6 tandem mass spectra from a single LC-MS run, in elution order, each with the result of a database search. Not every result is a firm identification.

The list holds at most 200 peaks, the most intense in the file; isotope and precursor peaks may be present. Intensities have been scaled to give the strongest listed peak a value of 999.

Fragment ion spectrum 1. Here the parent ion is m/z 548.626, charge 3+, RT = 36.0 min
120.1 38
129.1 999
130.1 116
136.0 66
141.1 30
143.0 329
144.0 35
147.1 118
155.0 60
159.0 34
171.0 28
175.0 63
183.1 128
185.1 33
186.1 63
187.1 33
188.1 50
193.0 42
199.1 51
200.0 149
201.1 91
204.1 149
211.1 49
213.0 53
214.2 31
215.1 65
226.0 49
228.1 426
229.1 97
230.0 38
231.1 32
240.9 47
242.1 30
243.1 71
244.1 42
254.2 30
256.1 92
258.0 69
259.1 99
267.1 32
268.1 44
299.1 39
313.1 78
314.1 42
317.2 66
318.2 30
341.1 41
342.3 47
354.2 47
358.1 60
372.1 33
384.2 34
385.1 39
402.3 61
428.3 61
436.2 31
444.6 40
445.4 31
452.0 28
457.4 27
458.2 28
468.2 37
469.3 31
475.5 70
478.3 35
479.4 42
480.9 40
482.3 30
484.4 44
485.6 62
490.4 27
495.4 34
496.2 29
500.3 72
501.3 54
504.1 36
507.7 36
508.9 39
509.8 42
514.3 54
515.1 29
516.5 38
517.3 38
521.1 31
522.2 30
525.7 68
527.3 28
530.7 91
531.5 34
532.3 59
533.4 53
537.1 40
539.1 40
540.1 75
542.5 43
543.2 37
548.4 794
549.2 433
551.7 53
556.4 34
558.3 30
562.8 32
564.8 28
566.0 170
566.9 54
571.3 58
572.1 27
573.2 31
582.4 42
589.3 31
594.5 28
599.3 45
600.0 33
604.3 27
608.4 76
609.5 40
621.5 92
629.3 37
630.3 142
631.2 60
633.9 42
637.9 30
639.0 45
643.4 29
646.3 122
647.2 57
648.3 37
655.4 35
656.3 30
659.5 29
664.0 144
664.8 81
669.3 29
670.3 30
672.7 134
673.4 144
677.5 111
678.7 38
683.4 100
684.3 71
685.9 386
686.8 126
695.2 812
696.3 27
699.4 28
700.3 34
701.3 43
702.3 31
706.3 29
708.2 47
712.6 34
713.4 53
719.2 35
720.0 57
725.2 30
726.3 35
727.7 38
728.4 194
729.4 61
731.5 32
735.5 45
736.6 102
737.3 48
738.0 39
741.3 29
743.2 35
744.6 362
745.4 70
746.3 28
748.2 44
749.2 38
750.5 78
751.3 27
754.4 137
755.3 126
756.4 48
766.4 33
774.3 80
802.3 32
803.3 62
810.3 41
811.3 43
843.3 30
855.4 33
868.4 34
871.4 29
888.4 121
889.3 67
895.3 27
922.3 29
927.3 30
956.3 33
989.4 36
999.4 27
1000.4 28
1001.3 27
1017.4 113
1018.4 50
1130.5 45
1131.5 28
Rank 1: [Carbamidomethyl]-VVEELENKNSQLGK (0.45) or VVE[Carbamidomethyl]ELENKNSQLGK (0.40)
The peaks do not settle the modification site.
Peak annotations under the best match: 129.1 a(1) or y(1)-H2O, 147.1 y(1), 204.1 y(2), 228.1 a(2), 256.1 b(2), 259.1 y(7)+++, 317.2 y(3), 385.1 b(3), 532.3 y(5), 566.0 y(10)++, 621.5 y(11)-H2O++, 630.3 y(11)++, 646.3 y(6), 647.2 y(6) 13C, 685.9 y(12)-H2O++, 695.2 y(12)++, 744.6 y(13)++, 774.3 y(7), 888.4 y(8), 889.3 y(8) 13C, 1017.4 y(9), 1018.4 y(9) 13C, 1130.5 y(10), 1131.5 y(10) 13C

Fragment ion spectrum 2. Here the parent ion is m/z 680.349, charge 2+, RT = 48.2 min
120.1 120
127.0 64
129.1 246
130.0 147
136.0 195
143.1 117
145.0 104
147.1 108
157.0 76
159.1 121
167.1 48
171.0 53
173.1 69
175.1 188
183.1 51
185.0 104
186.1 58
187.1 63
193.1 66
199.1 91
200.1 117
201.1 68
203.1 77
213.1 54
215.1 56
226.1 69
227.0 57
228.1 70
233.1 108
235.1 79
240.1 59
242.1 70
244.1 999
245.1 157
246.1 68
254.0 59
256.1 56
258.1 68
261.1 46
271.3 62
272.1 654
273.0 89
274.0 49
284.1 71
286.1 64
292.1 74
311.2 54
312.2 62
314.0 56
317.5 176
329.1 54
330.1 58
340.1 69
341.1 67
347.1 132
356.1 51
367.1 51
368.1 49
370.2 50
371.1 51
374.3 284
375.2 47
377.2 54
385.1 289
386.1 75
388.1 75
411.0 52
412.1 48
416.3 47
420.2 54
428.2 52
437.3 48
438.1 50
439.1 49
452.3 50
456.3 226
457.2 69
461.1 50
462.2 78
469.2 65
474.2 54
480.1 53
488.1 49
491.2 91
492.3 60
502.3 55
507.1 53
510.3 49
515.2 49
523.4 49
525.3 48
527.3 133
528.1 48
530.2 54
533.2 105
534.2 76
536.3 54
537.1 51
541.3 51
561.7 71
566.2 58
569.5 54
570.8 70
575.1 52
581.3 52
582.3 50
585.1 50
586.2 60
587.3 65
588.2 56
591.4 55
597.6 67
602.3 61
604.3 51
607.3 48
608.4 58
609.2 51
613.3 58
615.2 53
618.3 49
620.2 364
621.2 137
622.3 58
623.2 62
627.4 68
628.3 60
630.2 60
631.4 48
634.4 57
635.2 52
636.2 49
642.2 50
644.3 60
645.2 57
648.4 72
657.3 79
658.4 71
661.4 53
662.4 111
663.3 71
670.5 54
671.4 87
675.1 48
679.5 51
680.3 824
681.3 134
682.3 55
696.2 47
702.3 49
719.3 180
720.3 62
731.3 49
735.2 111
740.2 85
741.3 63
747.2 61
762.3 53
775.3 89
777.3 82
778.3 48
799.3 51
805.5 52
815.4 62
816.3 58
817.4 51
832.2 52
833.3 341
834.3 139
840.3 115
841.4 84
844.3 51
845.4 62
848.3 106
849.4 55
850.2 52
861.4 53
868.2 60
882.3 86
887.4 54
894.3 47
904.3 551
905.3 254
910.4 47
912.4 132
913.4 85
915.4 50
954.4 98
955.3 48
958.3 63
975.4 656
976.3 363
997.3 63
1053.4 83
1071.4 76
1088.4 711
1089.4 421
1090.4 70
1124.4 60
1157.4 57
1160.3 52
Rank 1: [Carbamidomethyl]-DVLAANVSADTAR (0.80) or D[Carbamidomethyl]VLAANVSADTAR (0.10)
The peaks do not settle the modification site.
Protein's organism: Exaiptasia diaphana
Peak annotations under the best match: 145.0 a(1), 173.1 b(1), 175.1 y(1), 244.1 a(2), 254.0 b(2)-H2O, 272.1 b(2), 347.1 y(3), 367.1 b(3)-H2O, 385.1 b(3), 386.1 b(3) 13C, 438.1 b(4)-H2O, 456.3 b(4), 457.2 b(4) 13C, 462.2 y(4), 527.3 b(5), 528.1 b(5) 13C, 533.2 y(5), 620.2 y(6), 621.2 y(6) 13C, 671.4 prec-H2O++, 719.3 y(7), 720.3 y(7) 13C, 740.2 b(7), 833.3 y(8), 834.3 y(8) 13C, 904.3 y(9), 905.3 y(9) 13C, 975.4 y(10), 976.3 y(10) 13C, 1088.4 y(11), 1089.4 y(11) 13C

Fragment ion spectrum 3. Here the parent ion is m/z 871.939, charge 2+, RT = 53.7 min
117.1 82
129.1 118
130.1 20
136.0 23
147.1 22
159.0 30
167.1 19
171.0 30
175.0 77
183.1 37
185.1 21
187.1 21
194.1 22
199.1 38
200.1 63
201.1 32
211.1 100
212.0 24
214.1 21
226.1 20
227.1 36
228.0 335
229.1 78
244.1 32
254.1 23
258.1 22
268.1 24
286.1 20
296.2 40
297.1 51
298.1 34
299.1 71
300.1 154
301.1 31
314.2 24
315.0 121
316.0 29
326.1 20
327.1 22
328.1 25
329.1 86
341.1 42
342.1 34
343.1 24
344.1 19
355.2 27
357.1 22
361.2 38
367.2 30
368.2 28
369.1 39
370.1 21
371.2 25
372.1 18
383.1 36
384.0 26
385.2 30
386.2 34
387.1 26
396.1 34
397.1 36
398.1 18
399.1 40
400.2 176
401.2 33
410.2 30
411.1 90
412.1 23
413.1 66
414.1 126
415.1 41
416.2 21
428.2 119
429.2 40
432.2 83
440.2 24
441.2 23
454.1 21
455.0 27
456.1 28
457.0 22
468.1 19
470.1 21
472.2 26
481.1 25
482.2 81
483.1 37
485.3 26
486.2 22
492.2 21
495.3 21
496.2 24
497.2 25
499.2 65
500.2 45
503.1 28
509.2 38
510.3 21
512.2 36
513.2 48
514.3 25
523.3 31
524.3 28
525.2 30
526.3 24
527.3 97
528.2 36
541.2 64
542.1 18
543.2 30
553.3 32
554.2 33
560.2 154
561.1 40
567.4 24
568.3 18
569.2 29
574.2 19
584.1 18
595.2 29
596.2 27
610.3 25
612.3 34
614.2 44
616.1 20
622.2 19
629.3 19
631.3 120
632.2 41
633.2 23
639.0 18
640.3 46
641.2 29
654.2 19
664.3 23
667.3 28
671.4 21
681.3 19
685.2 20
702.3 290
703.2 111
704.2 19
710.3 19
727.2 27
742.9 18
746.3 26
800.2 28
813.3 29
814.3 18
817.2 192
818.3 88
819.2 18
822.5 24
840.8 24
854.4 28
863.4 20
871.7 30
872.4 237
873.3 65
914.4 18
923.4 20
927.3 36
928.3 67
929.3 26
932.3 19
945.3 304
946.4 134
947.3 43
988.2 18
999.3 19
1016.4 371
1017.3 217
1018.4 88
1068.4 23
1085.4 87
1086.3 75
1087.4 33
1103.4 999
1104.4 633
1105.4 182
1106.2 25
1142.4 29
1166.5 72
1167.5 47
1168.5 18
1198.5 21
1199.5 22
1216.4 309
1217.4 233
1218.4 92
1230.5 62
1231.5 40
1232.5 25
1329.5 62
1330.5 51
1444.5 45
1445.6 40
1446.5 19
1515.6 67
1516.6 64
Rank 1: VQADLLSAQDAAGAAE[Carbamidomethyl]R (0.90)
Modified residues: carbamidomethylation on E16
Elemental formula: C71H119N23O28
Calculated mass: 1741.8595 Da
Explained intensity: 55%
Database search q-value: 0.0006
Residues the ladder does not order: V1-Q2
Peak annotations: 175.0 y(1), 200.1 a(2), 211.1 b(2)-NH3, 228.0 b(2), 299.1 b(3), 361.2 y(2), 386.2 a(4), 396.1 b(4)-H2O, 397.1 b(4)-NH3, 400.2 y(8)-H2O++, 414.1 b(4), 432.2 y(3), 499.2 a(5), 503.1 y(4), 527.3 b(5), 528.2 b(5) 13C, 560.2 y(5), 561.1 y(5) 13C, 612.3 a(6), 614.2 y(6)-NH3, 631.3 y(6), 632.2 y(6) 13C, 640.3 b(6), 702.3 y(7), 703.2 y(7) 13C, 710.3 b(7)-NH3, 727.2 b(7), 800.2 y(8)-NH3, 817.2 y(8), 818.3 y(8) 13C, 927.3 y(9)-H2O, 928.3 y(9)-NH3, 929.3 y(9)-NH3 13C, 945.3 y(9), 946.4 y(9) 13C, 1016.4 y(10), 1017.3 y(10) 13C, 1085.4 y(11)-H2O, 1103.4 y(11), 1104.4 y(11) 13C, 1166.5 b(12)-NH3, 1167.5 b(12)-NH3 13C, 1198.5 y(12)-H2O, 1199.5 y(12)-NH3, 1216.4 y(12), 1217.4 y(12) 13C, 1329.5 y(13), 1330.5 y(13) 13C, 1444.5 y(14), 1445.6 y(14) 13C, 1515.6 y(15), 1516.6 y(15) 13C

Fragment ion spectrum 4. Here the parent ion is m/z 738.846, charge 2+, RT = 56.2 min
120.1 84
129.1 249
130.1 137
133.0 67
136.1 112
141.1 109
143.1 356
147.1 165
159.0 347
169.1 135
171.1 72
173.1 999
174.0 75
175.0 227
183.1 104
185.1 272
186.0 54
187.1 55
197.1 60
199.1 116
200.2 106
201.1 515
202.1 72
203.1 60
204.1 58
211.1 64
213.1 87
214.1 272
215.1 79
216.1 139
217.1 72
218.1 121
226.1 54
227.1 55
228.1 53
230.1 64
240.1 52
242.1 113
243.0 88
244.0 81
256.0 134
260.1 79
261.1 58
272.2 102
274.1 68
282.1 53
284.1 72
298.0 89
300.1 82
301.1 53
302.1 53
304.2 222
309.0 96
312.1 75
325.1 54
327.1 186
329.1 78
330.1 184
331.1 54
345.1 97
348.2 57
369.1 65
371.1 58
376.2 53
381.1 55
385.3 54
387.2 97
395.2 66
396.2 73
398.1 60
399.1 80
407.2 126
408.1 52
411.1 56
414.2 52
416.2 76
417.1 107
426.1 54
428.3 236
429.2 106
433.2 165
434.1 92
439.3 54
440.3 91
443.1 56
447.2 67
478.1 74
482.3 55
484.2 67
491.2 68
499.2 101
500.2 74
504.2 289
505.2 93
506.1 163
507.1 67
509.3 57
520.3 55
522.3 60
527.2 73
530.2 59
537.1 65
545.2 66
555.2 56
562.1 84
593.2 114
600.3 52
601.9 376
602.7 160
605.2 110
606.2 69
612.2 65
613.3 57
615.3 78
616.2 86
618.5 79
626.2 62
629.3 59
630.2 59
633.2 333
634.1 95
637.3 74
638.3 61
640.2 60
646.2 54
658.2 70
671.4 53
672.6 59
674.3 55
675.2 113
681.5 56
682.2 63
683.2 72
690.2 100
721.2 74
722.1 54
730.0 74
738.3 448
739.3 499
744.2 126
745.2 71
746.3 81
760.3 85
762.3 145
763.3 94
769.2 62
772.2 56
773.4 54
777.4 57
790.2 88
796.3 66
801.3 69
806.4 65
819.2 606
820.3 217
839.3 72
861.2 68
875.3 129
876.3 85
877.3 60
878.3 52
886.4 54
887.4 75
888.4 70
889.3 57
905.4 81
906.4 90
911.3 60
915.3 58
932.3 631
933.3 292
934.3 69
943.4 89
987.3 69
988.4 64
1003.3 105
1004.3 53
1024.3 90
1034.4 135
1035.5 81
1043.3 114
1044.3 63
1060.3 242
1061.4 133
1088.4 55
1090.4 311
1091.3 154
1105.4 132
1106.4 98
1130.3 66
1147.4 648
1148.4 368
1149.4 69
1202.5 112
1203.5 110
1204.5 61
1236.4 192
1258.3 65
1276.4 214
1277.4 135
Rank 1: SLESQLE[Carbamidomethyl]EAEER (0.65)
Peak annotations: 173.1 a(2), 175.0 y(1), 183.1 b(2)-H2O, 201.1 b(2), 302.1 a(3), 304.2 y(2), 312.1 b(3)-H2O, 330.1 b(3), 399.1 b(4)-H2O, 417.1 b(4), 433.2 y(3), 504.2 y(4), 505.2 y(4) 13C, 527.2 b(5)-H2O, 545.2 b(5), 633.2 y(5), 634.1 y(5) 13C, 640.2 b(6)-H2O, 658.2 b(6), 819.2 y(6), 820.3 y(6) 13C, 915.3 y(7)-NH3, 932.3 y(7), 933.3 y(7) 13C, 1060.3 y(8), 1061.4 y(8) 13C, 1147.4 y(9), 1148.4 y(9) 13C, 1276.4 y(10), 1277.4 y(10) 13C

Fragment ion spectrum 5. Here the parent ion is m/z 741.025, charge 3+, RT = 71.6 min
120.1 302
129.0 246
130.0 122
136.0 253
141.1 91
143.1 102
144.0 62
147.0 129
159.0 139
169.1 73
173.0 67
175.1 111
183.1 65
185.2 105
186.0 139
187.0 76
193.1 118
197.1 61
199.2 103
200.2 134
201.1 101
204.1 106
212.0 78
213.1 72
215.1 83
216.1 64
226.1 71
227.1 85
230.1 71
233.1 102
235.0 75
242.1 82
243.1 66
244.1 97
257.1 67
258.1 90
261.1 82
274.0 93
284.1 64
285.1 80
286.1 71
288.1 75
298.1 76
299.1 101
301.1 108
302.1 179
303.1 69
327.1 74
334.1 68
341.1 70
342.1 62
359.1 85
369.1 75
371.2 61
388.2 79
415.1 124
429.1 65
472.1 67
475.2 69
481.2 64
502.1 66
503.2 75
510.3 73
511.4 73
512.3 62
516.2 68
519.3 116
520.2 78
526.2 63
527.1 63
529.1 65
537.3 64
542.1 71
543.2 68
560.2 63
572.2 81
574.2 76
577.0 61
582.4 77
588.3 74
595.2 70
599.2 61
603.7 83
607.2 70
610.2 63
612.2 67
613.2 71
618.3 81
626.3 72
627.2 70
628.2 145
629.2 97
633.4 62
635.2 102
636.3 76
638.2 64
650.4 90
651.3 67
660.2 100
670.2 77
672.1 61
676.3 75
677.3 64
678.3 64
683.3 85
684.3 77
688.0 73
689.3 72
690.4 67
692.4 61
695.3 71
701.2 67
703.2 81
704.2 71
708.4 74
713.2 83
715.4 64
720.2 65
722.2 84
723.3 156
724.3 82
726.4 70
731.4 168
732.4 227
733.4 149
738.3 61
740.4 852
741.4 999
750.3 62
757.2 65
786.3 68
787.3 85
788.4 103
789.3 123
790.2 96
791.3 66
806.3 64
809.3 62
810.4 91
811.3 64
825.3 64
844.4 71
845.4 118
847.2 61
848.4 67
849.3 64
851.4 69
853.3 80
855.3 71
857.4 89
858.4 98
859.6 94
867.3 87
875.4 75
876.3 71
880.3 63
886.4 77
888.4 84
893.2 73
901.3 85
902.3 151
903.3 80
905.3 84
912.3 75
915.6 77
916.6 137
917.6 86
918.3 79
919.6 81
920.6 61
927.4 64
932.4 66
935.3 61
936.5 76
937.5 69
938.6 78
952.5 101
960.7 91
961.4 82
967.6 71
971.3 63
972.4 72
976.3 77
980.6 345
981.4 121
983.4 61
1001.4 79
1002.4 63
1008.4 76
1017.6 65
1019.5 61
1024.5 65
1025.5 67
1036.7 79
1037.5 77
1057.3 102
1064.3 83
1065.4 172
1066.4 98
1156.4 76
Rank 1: none found

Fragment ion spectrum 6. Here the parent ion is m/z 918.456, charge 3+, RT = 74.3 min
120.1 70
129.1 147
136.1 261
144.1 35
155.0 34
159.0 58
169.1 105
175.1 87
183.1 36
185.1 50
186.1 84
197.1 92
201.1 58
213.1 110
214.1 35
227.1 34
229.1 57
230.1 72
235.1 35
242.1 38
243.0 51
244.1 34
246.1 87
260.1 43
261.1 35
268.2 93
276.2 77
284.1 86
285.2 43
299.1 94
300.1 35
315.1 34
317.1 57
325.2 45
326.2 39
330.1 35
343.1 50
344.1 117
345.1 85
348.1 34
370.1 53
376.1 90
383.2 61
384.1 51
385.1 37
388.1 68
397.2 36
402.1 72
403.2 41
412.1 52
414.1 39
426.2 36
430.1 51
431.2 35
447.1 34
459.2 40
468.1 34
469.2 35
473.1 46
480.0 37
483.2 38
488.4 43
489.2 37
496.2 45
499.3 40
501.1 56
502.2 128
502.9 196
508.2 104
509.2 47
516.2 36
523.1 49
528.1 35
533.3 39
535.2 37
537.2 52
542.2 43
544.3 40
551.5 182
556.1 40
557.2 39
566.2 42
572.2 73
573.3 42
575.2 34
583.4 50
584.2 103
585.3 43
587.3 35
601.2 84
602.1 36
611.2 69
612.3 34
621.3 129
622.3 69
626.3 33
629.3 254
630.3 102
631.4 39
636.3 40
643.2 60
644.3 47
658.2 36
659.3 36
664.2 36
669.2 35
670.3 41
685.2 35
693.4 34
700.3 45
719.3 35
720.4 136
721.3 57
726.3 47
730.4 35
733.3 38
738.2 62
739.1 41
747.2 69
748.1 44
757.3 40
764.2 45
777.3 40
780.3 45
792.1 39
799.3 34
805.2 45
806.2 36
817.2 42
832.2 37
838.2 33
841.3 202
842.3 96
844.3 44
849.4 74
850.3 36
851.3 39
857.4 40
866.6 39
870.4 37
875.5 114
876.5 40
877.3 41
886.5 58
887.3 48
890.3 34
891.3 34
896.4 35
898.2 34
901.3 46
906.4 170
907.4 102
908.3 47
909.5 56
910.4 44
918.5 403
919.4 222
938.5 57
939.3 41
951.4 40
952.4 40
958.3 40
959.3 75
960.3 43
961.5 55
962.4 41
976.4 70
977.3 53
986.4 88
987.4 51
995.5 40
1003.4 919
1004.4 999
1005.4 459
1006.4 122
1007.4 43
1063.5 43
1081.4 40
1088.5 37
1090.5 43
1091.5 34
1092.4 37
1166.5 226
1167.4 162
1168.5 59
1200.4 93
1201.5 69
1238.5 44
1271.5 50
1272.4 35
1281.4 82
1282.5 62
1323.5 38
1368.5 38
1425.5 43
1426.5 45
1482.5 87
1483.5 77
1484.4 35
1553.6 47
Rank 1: KASN[Deamidated]GGLPDYPVAGGSDYPGEVLYVAR (0.90)
Modified residues: deamidation on N4
Elemental formula: C123H185N31O41
Calculated mass: 2752.3344 Da
Explained intensity: 43%
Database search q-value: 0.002
Protein's organism: Exaiptasia diaphana
Residues the ladder does not order: K1-N4, G14-D17
Peak annotations: 136.1 imm(Y), 175.1 y(1), 246.1 y(2), 345.1 y(3), 402.1 b(4), 459.2 b(5), 502.2 y(9)++, 502.9 b(10)++, 508.2 y(4), 509.2 y(4) 13C, 516.2 b(6), 551.5 b(11)++, 601.2 b(12)++ or a(7), 621.3 y(5), 622.3 y(5) 13C, 629.3 b(7), 630.3 b(7) 13C, 720.4 y(6), 721.3 y(6) 13C, 726.3 b(8), 841.3 b(9), 842.3 b(9) 13C, 849.4 y(7), 850.3 y(7) 13C, 875.5 y(17)++, 906.4 y(8), 907.4 y(8) 13C, 986.4 b(10)-H2O or y(9)-NH3, 1003.4 y(9), 1004.4 b(10), 1005.4 b(10) 13C, 1166.5 y(10), 1167.4 y(10) 13C, 1200.4 b(12), 1201.5 b(12) 13C, 1271.5 b(13), 1272.4 b(13) 13C, 1482.5 y(14), 1483.5 y(14) 13C

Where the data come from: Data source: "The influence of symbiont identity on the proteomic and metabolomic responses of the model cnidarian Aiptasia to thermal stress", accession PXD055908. Sample organism: Exaiptasia diaphana. Experimental condition: material: host tissue fraction (symbionts removed). Digestion enzyme: trypsin. Fragmentation by HCD; spectra measured on Orbitrap Fusion Lumos. Fragment m/z values are accurate only to about 0.5.